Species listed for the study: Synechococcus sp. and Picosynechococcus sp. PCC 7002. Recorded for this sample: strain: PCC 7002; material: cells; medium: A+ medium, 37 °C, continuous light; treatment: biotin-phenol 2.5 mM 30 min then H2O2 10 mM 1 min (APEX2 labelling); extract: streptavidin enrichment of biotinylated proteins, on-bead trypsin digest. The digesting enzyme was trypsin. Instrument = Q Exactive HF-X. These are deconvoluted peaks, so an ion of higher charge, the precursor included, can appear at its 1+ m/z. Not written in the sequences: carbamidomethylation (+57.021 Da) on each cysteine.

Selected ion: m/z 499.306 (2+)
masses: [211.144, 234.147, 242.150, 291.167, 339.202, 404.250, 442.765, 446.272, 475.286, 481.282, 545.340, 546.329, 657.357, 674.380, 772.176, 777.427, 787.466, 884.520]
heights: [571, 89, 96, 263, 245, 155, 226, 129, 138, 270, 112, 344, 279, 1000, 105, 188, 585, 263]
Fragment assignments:
* 234.147 = y2
* 291.167 = y3
* 404.250 = y4
* 475.286 = y5
* 546.329 = y6
* 674.380 = y7
* 787.466 = y8
* 884.520 = y9
* 442.765 = y9^2
* 211.144 = b2
* 657.357 = y7-NH3
* 242.150 = int(IQ)
* 339.202 = int(PIQ)
Best hit: IPIQAAIGSK
Confidence: secure
Not ruled out: nothing close
PTMs: none
Formula: C45H80N12O13
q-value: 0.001
Order not fixed by the main ion series: S9-K10